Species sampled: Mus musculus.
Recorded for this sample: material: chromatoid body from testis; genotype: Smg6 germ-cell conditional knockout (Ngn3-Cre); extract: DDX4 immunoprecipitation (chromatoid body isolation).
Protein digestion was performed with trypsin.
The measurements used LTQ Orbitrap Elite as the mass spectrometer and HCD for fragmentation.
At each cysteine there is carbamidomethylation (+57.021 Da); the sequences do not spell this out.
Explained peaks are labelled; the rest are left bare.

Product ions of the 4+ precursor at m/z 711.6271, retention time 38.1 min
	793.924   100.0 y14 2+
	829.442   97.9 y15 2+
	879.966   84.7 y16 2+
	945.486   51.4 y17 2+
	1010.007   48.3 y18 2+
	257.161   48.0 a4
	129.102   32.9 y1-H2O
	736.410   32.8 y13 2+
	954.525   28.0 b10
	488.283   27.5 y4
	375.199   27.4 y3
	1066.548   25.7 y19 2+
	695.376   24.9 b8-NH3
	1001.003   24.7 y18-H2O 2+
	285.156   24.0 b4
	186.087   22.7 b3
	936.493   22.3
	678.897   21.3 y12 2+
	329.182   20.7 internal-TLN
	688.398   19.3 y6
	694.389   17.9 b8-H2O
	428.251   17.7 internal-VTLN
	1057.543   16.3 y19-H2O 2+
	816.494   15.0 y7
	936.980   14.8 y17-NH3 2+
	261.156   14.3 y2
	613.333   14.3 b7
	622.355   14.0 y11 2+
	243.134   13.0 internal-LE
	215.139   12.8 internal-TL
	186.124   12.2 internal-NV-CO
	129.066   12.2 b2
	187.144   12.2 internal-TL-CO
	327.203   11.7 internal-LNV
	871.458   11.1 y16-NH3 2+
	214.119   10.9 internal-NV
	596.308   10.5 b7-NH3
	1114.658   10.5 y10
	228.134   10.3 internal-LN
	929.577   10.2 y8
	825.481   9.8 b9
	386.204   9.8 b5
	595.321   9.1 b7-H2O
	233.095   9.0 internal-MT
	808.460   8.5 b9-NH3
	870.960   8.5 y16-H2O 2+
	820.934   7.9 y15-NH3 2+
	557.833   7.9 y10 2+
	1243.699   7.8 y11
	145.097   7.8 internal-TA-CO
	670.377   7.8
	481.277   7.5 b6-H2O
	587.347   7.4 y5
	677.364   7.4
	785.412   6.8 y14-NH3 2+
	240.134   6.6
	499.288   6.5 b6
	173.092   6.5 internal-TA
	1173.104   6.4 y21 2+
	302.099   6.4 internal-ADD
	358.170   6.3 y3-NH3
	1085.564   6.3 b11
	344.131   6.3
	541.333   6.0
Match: GAGVTLNVLEMTADDLENALKTVINNK, 0.99
Modified residues: none | Calculated mass: 2842.4746 Da | Share of listed intensity explained: 95% | Bond coverage: 23 of 26 | Precursor neutral mass: 2842.479 Da | Stretches of unproven order: G1-A2, N18-A19, N26-K27